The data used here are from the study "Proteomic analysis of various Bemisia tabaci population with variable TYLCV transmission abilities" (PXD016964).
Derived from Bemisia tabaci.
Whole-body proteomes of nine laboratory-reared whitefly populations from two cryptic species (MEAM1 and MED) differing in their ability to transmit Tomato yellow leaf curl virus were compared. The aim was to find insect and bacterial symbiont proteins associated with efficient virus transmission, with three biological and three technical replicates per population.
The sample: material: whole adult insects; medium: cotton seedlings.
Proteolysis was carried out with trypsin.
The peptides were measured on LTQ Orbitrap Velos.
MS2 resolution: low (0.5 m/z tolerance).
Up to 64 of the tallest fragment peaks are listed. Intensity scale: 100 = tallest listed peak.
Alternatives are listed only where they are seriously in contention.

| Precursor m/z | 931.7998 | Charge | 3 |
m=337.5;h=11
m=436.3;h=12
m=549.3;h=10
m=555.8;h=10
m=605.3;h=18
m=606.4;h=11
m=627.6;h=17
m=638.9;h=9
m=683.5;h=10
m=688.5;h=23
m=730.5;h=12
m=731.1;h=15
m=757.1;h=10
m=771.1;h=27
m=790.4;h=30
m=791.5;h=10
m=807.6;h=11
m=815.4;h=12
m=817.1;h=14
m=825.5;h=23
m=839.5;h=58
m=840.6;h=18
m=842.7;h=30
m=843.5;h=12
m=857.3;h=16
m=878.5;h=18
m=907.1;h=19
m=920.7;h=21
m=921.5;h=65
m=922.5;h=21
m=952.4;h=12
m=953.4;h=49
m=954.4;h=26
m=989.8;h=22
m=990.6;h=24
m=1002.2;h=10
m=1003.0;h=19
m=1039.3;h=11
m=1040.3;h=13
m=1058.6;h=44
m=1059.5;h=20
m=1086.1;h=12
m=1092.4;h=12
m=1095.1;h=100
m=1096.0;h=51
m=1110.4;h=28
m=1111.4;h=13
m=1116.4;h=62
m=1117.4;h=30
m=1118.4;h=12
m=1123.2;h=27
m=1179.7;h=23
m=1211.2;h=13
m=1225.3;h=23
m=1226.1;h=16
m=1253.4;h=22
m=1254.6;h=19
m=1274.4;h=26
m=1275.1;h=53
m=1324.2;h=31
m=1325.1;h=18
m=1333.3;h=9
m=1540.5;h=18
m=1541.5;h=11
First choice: [-17.0265]-QPQVLEHHSAPSVFHYYGQPYVVK
Estimated confidence: confident
Molecular formula: C132H185N33O35
Precursor mass error: +2.3 ppm
Bonds covered: 15 of 23
Identified fragments: 549.3 = b(5); 555.8 = b(10)²⁺; 605.3 = y(5); 638.9 = b(12)-H2O²⁺; 688.5 = b(13)-H2O²⁺; 730.5 = b(19)³⁺; 771.1 = b(14)²⁺; 790.4 = y(7); 791.5 = y(7) iso1; 815.4 = b(7); 839.5 = b(15)²⁺; 842.7 = y(14)²⁺; 920.7 = b(16)²⁺; 921.5 = y(16)²⁺; 952.4 = b(8); 953.4 = y(8); 954.4 = y(8) iso1; 989.8 = y(17)²⁺; 1039.3 = b(9); 1058.6 = y(18)²⁺; 1086.1 = b(19)-H2O²⁺; 1092.4 = b(10)-H2O; 1095.1 = b(19)²⁺; 1110.4 = b(10); 1111.4 = b(10) iso1; 1116.4 = y(9); 1117.4 = y(9) iso1; 1123.2 = y(19)²⁺; 1179.7 = y(20)²⁺; 1225.3 = b(21)²⁺; 1253.4 = y(10); 1254.6 = y(10) iso1; 1274.4 = b(22)²⁺; 1324.2 = b(23)²⁺; 1540.5 = b(14); 1541.5 = b(14) iso1